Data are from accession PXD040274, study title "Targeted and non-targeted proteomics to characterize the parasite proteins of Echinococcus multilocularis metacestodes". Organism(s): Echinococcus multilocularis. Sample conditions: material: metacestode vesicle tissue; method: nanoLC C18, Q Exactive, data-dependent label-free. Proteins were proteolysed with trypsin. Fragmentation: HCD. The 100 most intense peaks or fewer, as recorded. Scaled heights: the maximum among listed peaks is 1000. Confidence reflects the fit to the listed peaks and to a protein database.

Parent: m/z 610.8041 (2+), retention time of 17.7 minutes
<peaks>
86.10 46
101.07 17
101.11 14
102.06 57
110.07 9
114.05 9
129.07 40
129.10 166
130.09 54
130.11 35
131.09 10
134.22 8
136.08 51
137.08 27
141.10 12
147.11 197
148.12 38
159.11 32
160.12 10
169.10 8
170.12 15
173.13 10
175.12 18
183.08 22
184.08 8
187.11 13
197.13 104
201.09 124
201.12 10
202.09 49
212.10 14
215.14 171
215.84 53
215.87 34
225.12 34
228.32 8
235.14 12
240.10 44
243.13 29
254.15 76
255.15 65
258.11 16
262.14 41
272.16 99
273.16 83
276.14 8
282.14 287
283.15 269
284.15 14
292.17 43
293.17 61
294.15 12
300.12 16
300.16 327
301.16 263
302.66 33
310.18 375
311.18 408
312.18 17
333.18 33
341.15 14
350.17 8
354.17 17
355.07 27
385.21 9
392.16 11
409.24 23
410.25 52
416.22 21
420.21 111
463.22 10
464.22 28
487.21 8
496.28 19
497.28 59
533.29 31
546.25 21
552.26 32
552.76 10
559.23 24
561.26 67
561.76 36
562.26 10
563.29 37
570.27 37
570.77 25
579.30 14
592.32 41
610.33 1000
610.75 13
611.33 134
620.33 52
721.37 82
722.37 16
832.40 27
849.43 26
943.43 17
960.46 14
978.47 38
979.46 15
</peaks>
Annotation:
  147.11 y(1) +K
  262.14 y(2) +D
  333.18 y(3) +A
  420.21 y(4) +S
  533.29 y(5) +I
  620.33 y(6) +S
  721.37 y(7) +T
  849.43 y(8) +Q
  978.47 y(9) +E
  243.13 b(2) +EI
  129.10 y(1)-H2O
  130.09 y(1)-NH3
  832.40 y(8)-NH3
  416.22 y(8)-H2O++
  960.46 y(9)-H2O
  225.12 b(2)-H2O
  354.17 b(3)-H2O
  102.06 a(1)
  215.14 a(2)
  254.15 internal ISA-H2O
  272.16 internal ISA
  86.10 L/I immonium
  101.07 Q immonium
  101.11 K immonium
  130.11 y(1)-H2O M+1
  131.09 y(1)-NH3 M+1
  148.12 y(1) M+1
  722.37 y(7) M+1
  979.46 y(9) M+1
Suggested sequence: EIEQTSISADK, near certain, 99%
Molecular formula: C50H85N13O22
Monoisotopic mass: 1219.5932 Da
Explained intensity: 25%
Cleavages seen: 9 of 10
Neutral mass: 1219.594 Da
Order not fixed by the main ion series: E1-I2